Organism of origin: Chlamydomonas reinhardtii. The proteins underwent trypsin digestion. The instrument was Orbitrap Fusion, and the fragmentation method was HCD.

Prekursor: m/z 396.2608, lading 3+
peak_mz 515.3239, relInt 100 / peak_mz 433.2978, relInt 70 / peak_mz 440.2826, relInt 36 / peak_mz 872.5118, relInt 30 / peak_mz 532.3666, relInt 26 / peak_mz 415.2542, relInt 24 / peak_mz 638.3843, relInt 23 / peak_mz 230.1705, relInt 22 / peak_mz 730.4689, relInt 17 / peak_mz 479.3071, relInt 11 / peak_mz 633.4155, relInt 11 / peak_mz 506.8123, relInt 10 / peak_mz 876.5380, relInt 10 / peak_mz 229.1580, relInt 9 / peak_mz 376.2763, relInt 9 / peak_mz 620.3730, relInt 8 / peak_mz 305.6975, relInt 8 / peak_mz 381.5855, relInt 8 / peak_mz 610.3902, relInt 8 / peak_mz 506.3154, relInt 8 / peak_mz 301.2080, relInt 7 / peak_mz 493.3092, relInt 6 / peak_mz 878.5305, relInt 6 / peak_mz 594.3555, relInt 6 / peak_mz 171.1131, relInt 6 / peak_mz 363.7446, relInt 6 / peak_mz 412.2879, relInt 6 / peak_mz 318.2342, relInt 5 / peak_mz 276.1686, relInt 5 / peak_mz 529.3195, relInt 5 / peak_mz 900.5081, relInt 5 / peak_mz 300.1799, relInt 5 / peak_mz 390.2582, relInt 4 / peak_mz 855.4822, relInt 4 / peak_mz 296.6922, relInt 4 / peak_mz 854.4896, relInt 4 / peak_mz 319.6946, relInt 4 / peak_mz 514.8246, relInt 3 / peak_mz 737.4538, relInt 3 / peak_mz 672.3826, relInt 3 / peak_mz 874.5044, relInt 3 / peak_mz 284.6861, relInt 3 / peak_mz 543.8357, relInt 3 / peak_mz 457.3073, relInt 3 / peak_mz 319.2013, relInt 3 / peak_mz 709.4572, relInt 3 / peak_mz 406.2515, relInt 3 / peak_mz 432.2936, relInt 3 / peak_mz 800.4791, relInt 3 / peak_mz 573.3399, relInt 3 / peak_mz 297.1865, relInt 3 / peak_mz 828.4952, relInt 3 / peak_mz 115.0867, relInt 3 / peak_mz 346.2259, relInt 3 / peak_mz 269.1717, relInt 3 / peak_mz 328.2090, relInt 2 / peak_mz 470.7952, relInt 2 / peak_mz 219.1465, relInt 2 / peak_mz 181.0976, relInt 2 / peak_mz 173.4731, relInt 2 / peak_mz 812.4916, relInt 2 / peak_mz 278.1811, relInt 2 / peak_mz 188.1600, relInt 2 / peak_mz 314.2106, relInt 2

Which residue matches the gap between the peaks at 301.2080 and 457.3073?
The separation is 156.0993, consistent with arginine (R) at residue mass 156.1011.

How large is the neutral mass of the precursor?
The expression (m/z − 1.00728) × 3 evaluates to 1185.761 Da.

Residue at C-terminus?
It is lysine (K).

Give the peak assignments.
229.1580 -> b2(2+), 230.1705 -> tag ion, 269.1717 -> b3-NH3(2+), 301.2080 -> b1, 319.2013 -> b4-H2O(2+), 319.6946 -> b4-NH3(2+), 328.2090 -> b4(2+), 376.2763 -> y1, 390.2582 -> prec-H2O(3+), 406.2515 -> b6(2+), 433.2978 -> y2, 440.2826 -> b2-NH3, 457.3073 -> b2, 532.3666 -> y3, 633.4155 -> y4, 638.3843 -> b4-NH3, 730.4689 -> y5, 737.4538 -> b5-NH3

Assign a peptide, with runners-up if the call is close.
[+229.1629]-ARPTVGK[+229.1629]
Confidence: 0.99
Not ruled out: none